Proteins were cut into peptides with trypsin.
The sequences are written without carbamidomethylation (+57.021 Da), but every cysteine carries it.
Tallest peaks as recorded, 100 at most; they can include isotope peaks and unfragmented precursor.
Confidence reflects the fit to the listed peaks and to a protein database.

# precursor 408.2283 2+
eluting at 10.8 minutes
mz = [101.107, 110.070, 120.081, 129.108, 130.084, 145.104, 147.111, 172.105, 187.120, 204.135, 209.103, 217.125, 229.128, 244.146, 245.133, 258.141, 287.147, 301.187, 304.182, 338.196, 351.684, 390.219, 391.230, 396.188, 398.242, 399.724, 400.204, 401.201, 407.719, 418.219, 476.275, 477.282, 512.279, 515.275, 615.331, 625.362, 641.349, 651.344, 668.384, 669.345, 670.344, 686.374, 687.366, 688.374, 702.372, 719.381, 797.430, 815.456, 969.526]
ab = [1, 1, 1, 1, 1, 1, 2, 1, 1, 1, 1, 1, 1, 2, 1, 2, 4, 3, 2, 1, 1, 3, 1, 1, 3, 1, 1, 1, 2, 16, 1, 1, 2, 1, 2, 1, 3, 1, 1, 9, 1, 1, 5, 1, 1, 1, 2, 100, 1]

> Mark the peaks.
ion	m/z
parent	815.456
b3	418.219
b6	669.345
b2-NH3	287.147
y3	301.187
a6	641.349
a3	390.219
y4	398.242
b2	304.182
b4++	258.141
y1	147.111
y5	512.279
b4	515.275
b6-H2O	651.344
b3-NH3	401.201
b3-H2O	400.204
y2	204.135
y6	668.384
parent-NH3++	399.724
imm F	120.081
y1-NH3	130.084
imm K	101.107
b6 13C	670.344

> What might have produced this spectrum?
FRNPPGK
Conf.: high
Could also be: none